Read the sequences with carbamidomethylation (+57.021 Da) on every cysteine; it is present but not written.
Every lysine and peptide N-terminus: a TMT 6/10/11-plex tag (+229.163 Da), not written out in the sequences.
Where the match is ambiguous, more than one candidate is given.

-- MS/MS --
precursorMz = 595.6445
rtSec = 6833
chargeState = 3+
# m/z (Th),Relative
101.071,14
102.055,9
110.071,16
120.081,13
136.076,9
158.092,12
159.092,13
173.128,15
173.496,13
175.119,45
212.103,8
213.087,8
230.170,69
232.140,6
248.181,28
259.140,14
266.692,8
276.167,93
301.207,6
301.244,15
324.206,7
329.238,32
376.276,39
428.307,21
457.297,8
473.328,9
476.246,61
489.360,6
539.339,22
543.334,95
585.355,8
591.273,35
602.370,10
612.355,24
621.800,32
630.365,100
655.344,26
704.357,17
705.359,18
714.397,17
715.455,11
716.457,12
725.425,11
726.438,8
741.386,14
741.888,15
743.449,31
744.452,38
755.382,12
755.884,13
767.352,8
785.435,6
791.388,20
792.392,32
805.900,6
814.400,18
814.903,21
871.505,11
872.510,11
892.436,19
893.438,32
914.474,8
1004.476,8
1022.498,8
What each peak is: no ion series assigned
Suggested sequence: unidentified
Observed mass: 1783.912 Da

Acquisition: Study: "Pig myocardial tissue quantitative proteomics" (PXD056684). In terms of species, the sample is from Sus scrofa domesticus. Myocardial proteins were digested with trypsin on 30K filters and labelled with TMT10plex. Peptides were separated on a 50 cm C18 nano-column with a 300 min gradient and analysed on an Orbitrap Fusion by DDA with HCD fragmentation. Sample conditions: strain: Large White; material: myocardial tissue. Protein cleavage by trypsin. Fragment spectra were generated by HCD and measured on Orbitrap Fusion.